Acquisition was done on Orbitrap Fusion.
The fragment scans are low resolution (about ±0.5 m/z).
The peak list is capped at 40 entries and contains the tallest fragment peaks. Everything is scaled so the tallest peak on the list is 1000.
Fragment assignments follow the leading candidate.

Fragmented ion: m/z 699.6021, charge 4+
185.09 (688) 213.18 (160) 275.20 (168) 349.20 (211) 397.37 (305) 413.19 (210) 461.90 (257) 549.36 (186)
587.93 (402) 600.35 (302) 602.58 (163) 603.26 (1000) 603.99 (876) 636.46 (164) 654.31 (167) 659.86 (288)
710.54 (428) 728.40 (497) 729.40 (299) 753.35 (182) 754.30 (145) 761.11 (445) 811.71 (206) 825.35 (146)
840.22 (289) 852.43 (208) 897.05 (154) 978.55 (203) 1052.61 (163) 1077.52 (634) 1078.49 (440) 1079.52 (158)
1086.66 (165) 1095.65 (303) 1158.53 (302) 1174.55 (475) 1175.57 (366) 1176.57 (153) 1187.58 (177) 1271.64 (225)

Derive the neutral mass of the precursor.
From (m/z − 1.00728) × 4 we get 2794.379 Da.

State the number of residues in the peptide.
Peptide length = 25 residues.

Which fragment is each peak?
185.09 y1, 213.18 b2, 275.20 y4^2, 397.37 y6^2, 549.36 y4, 587.93 b11^2, 603.26 y10^2, 659.86 y11^2, 710.54 y12^2, 761.11 y13^2, 811.71 y14^2, 840.22 y15^2 or b8, 897.05 y16^2, 978.55 y17^2, 1086.66 y19-H2O^2, 1095.65 y19^2, 1174.55 b11, 1175.57 b11 iso1, 1187.58 y10-H2O

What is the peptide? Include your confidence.
VINAAHSFYNGTTTLPISDEDR[Label:13C(6)15N(4)]TPR[Label:13C(6)15N(4)], probability 99%

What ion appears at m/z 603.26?
The identity of the m/z 603.26 peak is y10^2: the last 10 residues (PISDEDRTPR), charge 2+.

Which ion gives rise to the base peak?
The ion y10^2 accounts for m/z 603.26: the last 10 residues (PISDEDRTPR), charge 2+.

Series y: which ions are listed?
y1, y4, y6, y10, y11, y12, y13, y14, y16, y17 and y19.